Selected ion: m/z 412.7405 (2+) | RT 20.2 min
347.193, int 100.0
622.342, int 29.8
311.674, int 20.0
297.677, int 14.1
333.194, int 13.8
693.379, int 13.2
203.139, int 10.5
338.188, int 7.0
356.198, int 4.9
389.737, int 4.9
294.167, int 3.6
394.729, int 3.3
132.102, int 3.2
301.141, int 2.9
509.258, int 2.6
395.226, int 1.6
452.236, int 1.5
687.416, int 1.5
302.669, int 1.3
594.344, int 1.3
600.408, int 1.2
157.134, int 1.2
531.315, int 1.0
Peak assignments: {"y_1": 132.102, "y_2": 203.139, "b_2": 294.167, "b_6-18^2+": 302.669, "b_6^2+": 311.674, "b_7-18^2+": 338.188, "b_7^2+": 347.193, "b_4": 452.236, "b_5": 509.258, "y_6": 531.315, "a_6": 594.344, "b_6": 622.342, "y_7": 687.416, "b_7": 693.379}
Best hit: HRGTGIAL - very likely, 90%; alternatively HRAKEAL - long shot, 5%
The fragments do not clearly separate these candidates.
PTMs: none
Share of listed intensity explained: 80%
Cleavages seen: 6 of 7
Protein: Succinate dehydrogenase cytochrome b560 subunit, mitochondrial (SDHC, Q99643)
Position in protein: 71-78
Organism: Homo sapiens
Residues whose order the peaks leave open: G3-T4

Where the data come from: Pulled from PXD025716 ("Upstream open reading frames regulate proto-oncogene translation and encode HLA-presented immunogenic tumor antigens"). In terms of species, the sample is from Homo sapiens. Sample conditions: material: CD34-enriched hematopoietic progenitor cells from mobilized blood; clinical group: benign (no hematological malignancy); extract: HLA class I peptides (W6/32 immunoaffinity); method: nano-LC-MS/MS, Orbitrap Fusion Lumos, CID, positive. The samples were not digested with a protease. For these spectra the fragmentation method was CID.